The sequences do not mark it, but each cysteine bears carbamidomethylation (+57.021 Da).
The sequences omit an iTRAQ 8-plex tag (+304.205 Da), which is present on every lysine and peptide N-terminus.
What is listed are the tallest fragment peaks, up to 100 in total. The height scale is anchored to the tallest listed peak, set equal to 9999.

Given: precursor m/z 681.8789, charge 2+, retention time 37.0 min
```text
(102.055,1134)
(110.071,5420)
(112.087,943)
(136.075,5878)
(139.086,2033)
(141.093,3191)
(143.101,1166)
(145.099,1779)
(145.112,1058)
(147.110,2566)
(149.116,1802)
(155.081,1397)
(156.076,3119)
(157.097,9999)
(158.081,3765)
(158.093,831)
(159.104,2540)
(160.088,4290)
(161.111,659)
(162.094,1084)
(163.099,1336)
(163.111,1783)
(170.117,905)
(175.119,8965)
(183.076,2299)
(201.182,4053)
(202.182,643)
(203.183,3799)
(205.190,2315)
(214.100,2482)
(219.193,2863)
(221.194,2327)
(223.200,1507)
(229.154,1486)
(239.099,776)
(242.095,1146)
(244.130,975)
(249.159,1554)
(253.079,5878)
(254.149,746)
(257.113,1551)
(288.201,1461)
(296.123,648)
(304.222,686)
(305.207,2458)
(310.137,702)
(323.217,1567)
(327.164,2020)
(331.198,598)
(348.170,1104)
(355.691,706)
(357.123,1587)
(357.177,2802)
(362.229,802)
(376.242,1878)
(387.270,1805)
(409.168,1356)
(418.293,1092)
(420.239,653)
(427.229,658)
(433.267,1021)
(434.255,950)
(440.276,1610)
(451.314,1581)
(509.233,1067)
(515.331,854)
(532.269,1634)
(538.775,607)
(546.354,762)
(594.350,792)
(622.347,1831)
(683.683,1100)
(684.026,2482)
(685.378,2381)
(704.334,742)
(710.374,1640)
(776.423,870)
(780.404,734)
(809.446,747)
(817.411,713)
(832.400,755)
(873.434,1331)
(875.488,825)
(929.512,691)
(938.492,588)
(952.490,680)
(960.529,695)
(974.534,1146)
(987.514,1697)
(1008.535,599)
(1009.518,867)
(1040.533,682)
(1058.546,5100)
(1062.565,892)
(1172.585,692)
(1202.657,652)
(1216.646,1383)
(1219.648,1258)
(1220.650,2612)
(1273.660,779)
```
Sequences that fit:
- AGLLGDEVER (prob. 85%)
- other (prob. 15%)
PTMs: only the fixed ones; Elemental formula: C51[13C]7H99N16[15N]O20; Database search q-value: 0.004; Organism: Penaeus vannamei; Measured neutral mass: 1361.743 Da; Specificity: one end was not made by the enzyme
Interpreted peaks:
mz,ion
102.06,imm E
112.09,imm R-NH3
158.09,y1-NH3
175.12,y1
433.27,b2
532.27,y4
546.35,b3
704.33,y6
817.41,y7
960.53,b7
987.51,y9

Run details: Species of origin: Penaeus vannamei. Experimental condition: material: hepatopancreas; treatment: white spot syndrome virus infection; time: 12 h post infection. The enzyme used for digestion was trypsin. Spectrometer: Q Exactive HF.